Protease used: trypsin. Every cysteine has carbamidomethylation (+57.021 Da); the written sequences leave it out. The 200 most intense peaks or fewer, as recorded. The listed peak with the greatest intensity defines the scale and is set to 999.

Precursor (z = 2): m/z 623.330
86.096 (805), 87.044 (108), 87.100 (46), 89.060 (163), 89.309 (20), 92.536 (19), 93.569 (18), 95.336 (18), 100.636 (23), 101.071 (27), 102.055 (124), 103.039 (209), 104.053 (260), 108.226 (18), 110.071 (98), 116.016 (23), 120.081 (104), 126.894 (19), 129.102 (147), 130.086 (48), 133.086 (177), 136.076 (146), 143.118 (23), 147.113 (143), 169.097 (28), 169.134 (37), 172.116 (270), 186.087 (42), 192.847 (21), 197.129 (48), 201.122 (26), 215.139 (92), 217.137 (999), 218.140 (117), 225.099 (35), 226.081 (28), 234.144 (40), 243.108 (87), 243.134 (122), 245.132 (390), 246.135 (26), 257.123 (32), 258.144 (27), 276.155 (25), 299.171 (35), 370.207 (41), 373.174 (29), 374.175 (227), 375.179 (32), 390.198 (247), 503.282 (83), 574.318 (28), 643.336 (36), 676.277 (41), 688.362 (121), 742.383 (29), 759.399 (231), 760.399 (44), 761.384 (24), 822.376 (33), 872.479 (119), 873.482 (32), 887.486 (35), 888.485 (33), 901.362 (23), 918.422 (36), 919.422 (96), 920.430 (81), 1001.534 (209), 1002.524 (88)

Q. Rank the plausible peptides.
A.
  MLEIANAINEK: almost certain

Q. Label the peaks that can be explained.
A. 86.096: immonium L/I, 87.100: immonium L/I isotope, 102.055: immonium E, 104.053: immonium M, 129.102: y1-H2O+, 130.086: y1-NH3+, 147.113: y1+, 186.087: int AN, 215.139: int LE-CO, 217.137: a2+, 218.140: a2+ isotope, 243.134: int LE, 245.132: b2+, 246.135: b2+ isotope, 257.123: int ANA, 258.144: y2-H2O+, 276.155: y2+, 299.171: int IAN, 370.207: int IANA, 373.174: y3-NH3+, 374.175: b3+, 375.179: b3+ isotope, 390.198: y3+, 503.282: y4+, 574.318: y5+, 688.362: y6+, 759.399: y7+, 760.399: y7+ isotope, 872.479: y8+, 873.482: y8+ isotope, 1001.534: y9+

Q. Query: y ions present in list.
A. y1, y2, y3, y4, y5, y6, y7, y8 and y9.

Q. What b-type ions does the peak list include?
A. b2 and b3.

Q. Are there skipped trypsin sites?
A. Count: 0.